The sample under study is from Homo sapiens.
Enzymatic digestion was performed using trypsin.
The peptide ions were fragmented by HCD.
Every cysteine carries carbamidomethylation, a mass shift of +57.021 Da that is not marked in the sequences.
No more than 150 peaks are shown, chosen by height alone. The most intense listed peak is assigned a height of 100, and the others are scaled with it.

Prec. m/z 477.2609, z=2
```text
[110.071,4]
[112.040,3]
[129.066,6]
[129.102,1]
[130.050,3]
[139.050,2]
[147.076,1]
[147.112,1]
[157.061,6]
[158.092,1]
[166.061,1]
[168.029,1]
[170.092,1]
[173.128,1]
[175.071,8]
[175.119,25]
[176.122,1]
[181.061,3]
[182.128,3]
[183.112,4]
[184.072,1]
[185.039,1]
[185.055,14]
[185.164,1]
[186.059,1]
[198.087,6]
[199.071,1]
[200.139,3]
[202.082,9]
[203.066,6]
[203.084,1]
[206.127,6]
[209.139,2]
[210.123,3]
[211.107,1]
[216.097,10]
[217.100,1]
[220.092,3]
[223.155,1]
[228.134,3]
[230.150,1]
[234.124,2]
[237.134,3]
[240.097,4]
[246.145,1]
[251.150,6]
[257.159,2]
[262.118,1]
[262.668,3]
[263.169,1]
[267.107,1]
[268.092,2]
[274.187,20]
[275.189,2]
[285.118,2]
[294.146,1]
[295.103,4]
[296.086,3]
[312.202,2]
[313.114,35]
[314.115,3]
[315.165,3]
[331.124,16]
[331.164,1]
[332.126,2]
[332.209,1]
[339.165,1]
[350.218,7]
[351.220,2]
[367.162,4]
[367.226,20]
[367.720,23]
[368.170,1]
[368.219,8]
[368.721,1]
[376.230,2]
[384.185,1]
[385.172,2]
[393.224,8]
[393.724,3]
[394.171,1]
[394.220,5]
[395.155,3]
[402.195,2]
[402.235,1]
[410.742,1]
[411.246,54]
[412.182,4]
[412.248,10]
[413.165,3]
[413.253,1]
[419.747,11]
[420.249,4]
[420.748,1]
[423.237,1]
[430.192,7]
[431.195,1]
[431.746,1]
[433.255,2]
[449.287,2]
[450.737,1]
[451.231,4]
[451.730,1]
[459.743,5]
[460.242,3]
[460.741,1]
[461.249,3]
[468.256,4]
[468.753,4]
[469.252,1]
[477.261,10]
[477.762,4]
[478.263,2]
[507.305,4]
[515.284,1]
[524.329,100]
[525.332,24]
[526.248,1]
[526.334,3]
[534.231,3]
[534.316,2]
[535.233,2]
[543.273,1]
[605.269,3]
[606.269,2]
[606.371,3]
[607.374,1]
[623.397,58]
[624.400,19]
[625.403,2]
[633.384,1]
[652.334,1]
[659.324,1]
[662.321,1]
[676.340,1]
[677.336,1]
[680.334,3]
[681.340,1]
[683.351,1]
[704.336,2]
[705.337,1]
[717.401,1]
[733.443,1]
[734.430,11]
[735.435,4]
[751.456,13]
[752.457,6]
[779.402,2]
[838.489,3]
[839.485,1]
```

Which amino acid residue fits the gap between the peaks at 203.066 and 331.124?
The residue matching the gap of 128.058 is glutamine (Q), residue mass 128.059.

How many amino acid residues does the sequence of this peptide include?
8 residues in total.

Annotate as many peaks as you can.
* 175.119 = y1
* 274.187 = y2
* 411.246 = y3
* 524.329 = y4
* 262.668 = y4(2+)
* 623.397 = y5
* 312.202 = y5(2+)
* 751.456 = y6
* 376.230 = y6(2+)
* 838.489 = y7
* 419.747 = y7(2+)
* 203.066 = b2
* 331.124 = b3
* 430.192 = b4
* 543.273 = b5
* 680.334 = b6
* 779.402 = b7
* 158.092 = y1-NH3
* 257.159 = y2-NH3
* 394.220 = y3-NH3
* 507.305 = y4-NH3
* 606.371 = y5-NH3
* 734.430 = y6-NH3
* 367.720 = y6-NH3(2+)
* 410.742 = y7-H2O(2+)
* 185.055 = b2-H2O
* 313.114 = b3-H2O
* 412.182 = b4-H2O
* 413.165 = b4-NH3
* 526.248 = b5-NH3
* 662.321 = b6-H2O
* 175.071 = a2
* 402.195 = a4
* 515.284 = a5
* 468.256 = parent-H2O(2+)
* 477.261 = parent(2+)
* 198.087 = internal-SQ-H2O
* 200.139 = internal-QV-CO
* 209.139 = internal-HV-CO
* 216.097 = internal-SQ
* 223.155 = internal-LH-CO
* 228.134 = internal-QV
* 237.134 = internal-HV
* 251.150 = internal-LH
* 315.165 = internal-SQV
* 350.218 = internal-VLH
* 449.287 = internal-VLHV
* 110.071 = imm(H)
* 176.122 = y1 13C
* 186.059 = b2-H2O 13C
* 217.100 = internal-SQ 13C
* 263.169 = y4(2+) 13C
* 275.189 = y2 13C
* 314.115 = b3-H2O 13C
* 332.126 = b3 13C
* 351.220 = internal-VLH 13C
* 368.219 = y6-NH3(2+) 13C
* 368.721 = y6-NH3(2+) 13C2
* 412.248 = y3 13C
* 413.253 = y3 13C2
* 420.249 = y7(2+) 13C
* 420.748 = y7(2+) 13C2
* 431.195 = b4 13C
* 477.762 = parent(2+) 13C
* 478.263 = parent(2+) 13C2
* 525.332 = y4 13C
* 526.334 = y4 13C2
* 607.374 = y5-NH3 13C
* 624.400 = y5 13C
* 625.403 = y5 13C2
* 681.340 = b6 13C
* 735.435 = y6-NH3 13C
* 752.457 = y6 13C
* 839.485 = y7 13C

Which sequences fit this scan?
N[Deamidated]SQVLHVR - secure

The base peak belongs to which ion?
The peak at m/z 524.329 comes from y4, that is, the last 4 residues (LHVR), charge 1+.

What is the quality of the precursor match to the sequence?
From the calculated m/z, 477.2618, an error of -1.9 ppm follows.